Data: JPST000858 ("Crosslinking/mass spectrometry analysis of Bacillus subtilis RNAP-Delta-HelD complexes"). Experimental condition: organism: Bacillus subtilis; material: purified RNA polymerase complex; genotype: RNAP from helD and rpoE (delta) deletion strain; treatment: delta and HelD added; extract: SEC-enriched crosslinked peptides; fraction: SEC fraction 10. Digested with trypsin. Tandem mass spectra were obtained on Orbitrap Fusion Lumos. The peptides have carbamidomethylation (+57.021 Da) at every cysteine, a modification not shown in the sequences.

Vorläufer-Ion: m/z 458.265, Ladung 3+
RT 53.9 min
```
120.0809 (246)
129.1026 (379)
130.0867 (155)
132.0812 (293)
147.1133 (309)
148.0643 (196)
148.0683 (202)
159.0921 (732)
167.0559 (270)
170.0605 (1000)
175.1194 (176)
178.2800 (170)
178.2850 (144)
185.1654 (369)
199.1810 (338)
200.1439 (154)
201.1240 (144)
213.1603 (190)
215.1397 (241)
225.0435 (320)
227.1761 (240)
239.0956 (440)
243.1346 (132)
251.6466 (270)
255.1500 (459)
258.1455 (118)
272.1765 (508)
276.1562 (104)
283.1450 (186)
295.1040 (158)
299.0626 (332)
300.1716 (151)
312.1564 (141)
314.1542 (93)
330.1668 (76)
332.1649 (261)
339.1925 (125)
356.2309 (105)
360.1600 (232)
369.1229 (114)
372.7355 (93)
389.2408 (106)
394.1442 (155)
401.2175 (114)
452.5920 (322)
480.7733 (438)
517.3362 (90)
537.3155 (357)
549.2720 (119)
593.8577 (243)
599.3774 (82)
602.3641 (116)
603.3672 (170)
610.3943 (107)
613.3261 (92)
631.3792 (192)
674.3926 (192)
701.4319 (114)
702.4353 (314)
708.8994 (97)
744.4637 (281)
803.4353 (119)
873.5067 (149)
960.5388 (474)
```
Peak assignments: 147.1133 is y1 +K, 276.1562 is y2 +E, 389.2408 is y3 +L, 517.3362 is y4 +K, 631.3792 is y5 +N, 744.4637 is y6 +L, 372.7355 is y6^2, 873.5067 is y7 +E, 960.5388 is y8 +S, 480.7733 is y8^2, 537.3155 is y9^2 +L, 593.8577 is y10^2 +L, 300.1716 is b2 +WL, 129.1026 is y1-18, 130.0867 is y1-17, 258.1455 is y2-18, 272.1765 is a2, 452.5920 is precursor-17^3, 312.1564 is int. LSE-18, 330.1668 is int. LSE, 356.2309 is int. LNK, 159.0921 is Imm-W
Possible peptides:
1) WLLSELNKLEK (confidence 99%)
Modifications: none; Molecular formula: C64H105N15O18; Monoisotopic mass: 1371.7762 Da; Intensity explained: 37%; Bonds covered: 10 of 10; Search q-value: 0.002; Observed mass: 1371.773 Da